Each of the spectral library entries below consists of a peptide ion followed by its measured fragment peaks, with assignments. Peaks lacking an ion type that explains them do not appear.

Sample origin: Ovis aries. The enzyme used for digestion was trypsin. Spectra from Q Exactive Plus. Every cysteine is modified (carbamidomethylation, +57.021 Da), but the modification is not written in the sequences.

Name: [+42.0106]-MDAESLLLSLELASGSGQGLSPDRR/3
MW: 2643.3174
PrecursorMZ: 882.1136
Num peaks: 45
187.07 22 int DA
199.07 11 int ES-H2O
201.09 14 int AE
201.12 22 int SL
215.14 8 int LE-CO
217.08 9 int ES
227.18 9 int LL
243.13 7 int LE
270.11 23 int AES-H2O
288.12 14 int AES
289.09 100 b2
316.11 26 int DAE
330.17 9 int ESL
331.22 64 y2
332.13 17 a3
360.12 81 b3
443.25 9 int ESLL
489.16 24 b4
526.28 8 y4-NH3
558.19 65 b5-H2O
576.20 16 b5
613.30 8 y5-NH3
644.33 9 y13++
671.27 39 b6-H2O
700.86 17 y14++
765.39 11 y15++
765.89 15 y15++ iso1
821.93 14 y16++
865.45 88 y17++
913.48 11 y18-NH3++
913.98 14 y18-NH3++ iso1
921.99 80 y18++
978.53 73 y19++
1035.07 33 y20++
1078.58 78 y21++
1112.54 15 y11-NH3
1134.11 8 y22-H2O++
1143.11 30 y22++
1143.61 46 y22++ iso1
1178.64 10 y23++
1199.58 20 y12-NH3
1236.14 19 y24++
1270.62 16 y13-NH3
1383.69 9 y14-NH3
1712.87 11 y17-NH3
Assignment confidence: 0.99